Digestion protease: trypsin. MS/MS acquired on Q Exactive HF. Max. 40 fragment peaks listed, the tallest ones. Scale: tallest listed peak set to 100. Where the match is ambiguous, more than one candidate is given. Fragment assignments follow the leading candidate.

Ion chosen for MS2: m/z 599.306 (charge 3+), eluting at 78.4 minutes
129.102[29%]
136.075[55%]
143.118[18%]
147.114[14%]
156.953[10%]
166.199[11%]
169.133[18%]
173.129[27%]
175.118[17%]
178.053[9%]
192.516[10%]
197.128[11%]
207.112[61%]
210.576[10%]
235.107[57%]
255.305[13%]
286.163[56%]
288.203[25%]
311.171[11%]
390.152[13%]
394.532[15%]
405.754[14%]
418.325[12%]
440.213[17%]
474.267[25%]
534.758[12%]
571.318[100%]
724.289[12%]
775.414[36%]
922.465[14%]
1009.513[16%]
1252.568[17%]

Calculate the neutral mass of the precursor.
Neutral mass = 3 × (m/z − 1.00728) = 1794.896 Da.

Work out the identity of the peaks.
Imm-Y: 136.075
internal PV-CO: 169.133
y1: 175.118
internal PV: 197.128
a2: 207.112
b2: 235.107
y5++: 286.163
y2: 288.203
internal PVN: 311.171
internal PVNE: 440.213
y4: 474.267
y5: 571.318
y7: 775.414
y8: 922.465
y9: 1009.513

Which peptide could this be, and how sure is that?
- AYLPVNESFGFPGELR: near certain

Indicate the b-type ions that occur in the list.
b2.

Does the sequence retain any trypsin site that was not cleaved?
No site was missed.

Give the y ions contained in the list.
y1, y2, y4, y5, y7, y8 and y9.